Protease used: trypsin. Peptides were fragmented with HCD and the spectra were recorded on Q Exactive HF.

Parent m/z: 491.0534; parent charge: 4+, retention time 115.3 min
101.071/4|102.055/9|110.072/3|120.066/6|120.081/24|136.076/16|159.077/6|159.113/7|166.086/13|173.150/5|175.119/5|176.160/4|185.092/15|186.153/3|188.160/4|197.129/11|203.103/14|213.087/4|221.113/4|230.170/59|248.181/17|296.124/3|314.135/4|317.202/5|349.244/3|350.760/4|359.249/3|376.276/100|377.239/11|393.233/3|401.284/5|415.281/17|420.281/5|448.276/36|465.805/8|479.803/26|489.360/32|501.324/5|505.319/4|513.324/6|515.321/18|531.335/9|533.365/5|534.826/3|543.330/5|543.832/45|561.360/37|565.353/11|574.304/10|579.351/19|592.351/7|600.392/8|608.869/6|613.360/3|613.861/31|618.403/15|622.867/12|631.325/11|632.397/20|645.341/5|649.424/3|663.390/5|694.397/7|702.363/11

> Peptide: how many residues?
Length: 12 residues.

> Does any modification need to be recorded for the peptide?
Yes. What should be reported: a TMT 6/10/11-plex tag on the N-terminus, a TMT 6/10/11-plex tag on K1 and a TMT 6/10/11-plex tag on K12.

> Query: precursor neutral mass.
In daltons, 1960.184, from (m/z − 1.00728) × 4.

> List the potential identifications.
- (tmt)-K(tmt)LEEAGASVELK(tmt): 99%

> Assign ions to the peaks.
immonium E = 102.055; internal AS = 159.077; tag ion = 230.170; b2^2+ = 350.760; y1-NH3 = 359.249; y1 = 376.276; b3^2+ = 415.281; b4^2+ = 479.803; y2 = 489.360; b5^2+ = 515.321; b6-H2O^2+ = 534.826; b6^2+ = 543.832; b7^2+ = 579.351; y3-H2O = 600.392; b8-H2O^2+ = 613.861; y3 = 618.403; b8^2+ = 622.867; b9-H2O^2+ = 663.390

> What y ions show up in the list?
y1, y2 and y3.

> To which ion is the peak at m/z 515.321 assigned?
The ion observed at m/z 515.321 is b5^2+. It represents the first 5 residues (KLEEA), charge 2+.